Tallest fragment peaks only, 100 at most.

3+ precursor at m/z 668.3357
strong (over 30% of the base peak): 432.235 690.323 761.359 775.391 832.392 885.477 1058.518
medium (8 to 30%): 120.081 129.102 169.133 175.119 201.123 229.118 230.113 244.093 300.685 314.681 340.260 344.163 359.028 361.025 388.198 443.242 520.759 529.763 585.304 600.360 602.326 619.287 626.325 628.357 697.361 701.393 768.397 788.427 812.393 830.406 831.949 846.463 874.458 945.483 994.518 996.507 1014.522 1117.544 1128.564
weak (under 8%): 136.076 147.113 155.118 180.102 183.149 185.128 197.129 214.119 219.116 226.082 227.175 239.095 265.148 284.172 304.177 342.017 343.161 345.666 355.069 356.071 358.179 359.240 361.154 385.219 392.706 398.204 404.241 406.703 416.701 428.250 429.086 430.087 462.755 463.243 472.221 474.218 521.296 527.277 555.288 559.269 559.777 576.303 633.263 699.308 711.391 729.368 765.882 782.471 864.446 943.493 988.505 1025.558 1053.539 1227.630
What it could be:
1. IPM[Oxidation]VQSGTIDIAAASM[Oxidation]THK (near certain, 98%)
Elemental formula: C84H143N23O29S2
Explained intensity: 39%
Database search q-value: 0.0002
Precursor neutral mass: 2001.985 Da
Annotated peaks:
m/z 129.10: y1-H2O+
m/z 147.11: y1+
m/z 183.15: a2+
m/z 214.12: int(AAA)
m/z 230.11: int(AAS)
m/z 284.17: y2+
m/z 344.16: int(PM[Oxidation]V)
m/z 345.67: y6++
m/z 358.18: b3+
m/z 385.22: y3+
m/z 416.70: y8++
m/z 472.22: int(PM[Oxidation]VQ)
m/z 555.29: y5-CH4SO+
m/z 585.30: b5+
m/z 619.29: y5+
m/z 626.33: y6-CH4SO+
m/z 690.32: y6+
m/z 697.36: y7-CH4SO+
m/z 729.37: b7+
m/z 761.36: y7+
m/z 768.40: y8-CH4SO+
m/z 812.39: b8-H2O+
m/z 830.41: b8+
m/z 832.39: y8+
m/z 943.49: b9+
m/z 945.48: y9+
m/z 994.52: b10-CH4SO+
m/z 996.51: y10-CH4SO+
m/z 1058.52: b10+

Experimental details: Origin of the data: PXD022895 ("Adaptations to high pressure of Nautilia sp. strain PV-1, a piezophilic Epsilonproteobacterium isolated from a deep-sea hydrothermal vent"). Taxon: Nautilia sp. PV-1. Sample conditions: strain: PV-1; material: cells; genome: NZ_CP026530. The proteins underwent trypsin digestion. MS/MS acquired on Q Exactive HF.